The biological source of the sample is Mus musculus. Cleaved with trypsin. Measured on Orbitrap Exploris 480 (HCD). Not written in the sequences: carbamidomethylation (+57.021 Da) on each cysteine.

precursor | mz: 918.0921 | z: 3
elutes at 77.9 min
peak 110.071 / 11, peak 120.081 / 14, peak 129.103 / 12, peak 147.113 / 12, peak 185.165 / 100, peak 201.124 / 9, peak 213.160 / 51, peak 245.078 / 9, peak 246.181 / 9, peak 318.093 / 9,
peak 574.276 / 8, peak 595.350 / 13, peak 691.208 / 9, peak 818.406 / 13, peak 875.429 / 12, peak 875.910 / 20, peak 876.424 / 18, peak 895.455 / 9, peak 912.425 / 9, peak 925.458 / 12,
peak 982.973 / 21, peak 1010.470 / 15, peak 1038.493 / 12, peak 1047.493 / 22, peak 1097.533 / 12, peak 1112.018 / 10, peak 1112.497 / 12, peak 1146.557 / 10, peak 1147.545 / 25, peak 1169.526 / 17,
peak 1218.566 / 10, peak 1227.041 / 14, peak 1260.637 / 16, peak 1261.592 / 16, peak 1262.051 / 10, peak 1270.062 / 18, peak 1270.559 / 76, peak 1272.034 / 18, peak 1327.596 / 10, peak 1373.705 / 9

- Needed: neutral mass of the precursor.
  2751.254 Da [(m/z − 1.00728) × 3].

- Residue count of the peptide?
  The peptide has 24 residues.

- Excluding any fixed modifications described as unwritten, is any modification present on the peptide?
  Yes. Mods: deamidation on N16.

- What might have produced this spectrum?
  VLSDDEEDVDFDIIHN(deam)ANDTFTVK
How sure: probable

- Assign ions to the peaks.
  110.071 is immonium H | 120.081 is immonium F | 129.103 is y1-H2O | 147.113 is y1 | 185.165 is a2 | 201.124 is int(LS) | 213.160 is b2 | 245.078 is int(DE) | 246.181 is y2 | 318.093 is int(SDD) | 574.276 is y10²⁺ | 595.350 is y5 | 818.406 is y14²⁺ | 875.910 is y15²⁺ | 895.455 is y8 | 912.425 is prec-NH3³⁺ | 925.458 is y16²⁺ | 982.973 is y17²⁺ | 1010.470 is y9 | 1038.493 is y18-H2O²⁺ | 1047.493 is y18²⁺ | 1112.018 is y19²⁺ | 1147.545 is y10 | 1169.526 is y20²⁺ | 1227.041 is y21²⁺ | 1260.637 is y11 | 1262.051 is y22-NH3²⁺ | 1270.559 is y22²⁺ | 1373.705 is y12